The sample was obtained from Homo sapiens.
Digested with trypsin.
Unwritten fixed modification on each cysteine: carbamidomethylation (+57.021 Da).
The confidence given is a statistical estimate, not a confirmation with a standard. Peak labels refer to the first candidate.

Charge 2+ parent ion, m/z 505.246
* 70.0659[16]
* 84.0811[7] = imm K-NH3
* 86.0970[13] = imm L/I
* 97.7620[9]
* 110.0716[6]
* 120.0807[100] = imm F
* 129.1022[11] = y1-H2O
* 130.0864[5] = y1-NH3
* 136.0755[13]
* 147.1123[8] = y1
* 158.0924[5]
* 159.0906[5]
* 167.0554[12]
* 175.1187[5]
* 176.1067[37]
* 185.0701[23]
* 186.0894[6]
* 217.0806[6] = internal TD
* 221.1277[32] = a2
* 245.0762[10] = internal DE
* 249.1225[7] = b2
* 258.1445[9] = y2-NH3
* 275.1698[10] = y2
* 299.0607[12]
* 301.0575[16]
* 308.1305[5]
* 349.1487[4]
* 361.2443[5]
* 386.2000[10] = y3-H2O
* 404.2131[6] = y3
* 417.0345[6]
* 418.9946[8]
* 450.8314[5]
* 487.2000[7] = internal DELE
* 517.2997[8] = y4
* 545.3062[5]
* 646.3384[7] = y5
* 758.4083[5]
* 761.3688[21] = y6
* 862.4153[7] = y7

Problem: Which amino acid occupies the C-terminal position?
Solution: The residue is lysine (K).

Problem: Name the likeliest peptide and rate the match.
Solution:
#1 FTDELEQK - confident